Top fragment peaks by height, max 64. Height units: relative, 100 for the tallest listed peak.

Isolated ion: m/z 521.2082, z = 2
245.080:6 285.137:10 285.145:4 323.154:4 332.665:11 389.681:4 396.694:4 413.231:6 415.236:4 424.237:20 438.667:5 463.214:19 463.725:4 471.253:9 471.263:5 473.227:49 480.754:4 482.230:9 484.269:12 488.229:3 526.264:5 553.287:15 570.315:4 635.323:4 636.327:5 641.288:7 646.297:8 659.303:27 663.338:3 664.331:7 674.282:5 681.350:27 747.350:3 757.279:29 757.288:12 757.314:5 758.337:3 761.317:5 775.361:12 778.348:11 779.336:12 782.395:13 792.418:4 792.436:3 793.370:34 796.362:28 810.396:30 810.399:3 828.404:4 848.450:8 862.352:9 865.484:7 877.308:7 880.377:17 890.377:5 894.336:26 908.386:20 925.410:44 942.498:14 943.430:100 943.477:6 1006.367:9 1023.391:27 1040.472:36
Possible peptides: {"FHKAS(+79.97)QED": "99%"}
Share of listed intensity explained: 29%
Precursor neutral mass: 1040.402 Da
Order taken from the database: S5-Q6, E7-D8
Annotation:
mz,ion
757.28,y6+
894.34,y7+
285.14,b2+
413.23,b3+
484.27,b4+
779.34,b6+
245.08,y2-H2O+
659.30,y6-H3PO4+
796.36,y7-H3PO4+
877.31,y7-NH3+
438.67,y7-H2O++
553.29,b5-H3PO4+
681.35,b6-H3PO4+
761.32,b6-H2O+
810.40,b7-H3PO4+

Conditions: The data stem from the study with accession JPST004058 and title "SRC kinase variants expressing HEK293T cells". The sample originates from Homo sapiens. Sample conditions: strain: HEK293T; material: cell lysate; extract: TiO2 phosphopeptide enrichment; genotype: GFP only (control). The digest was prepared with trypsin.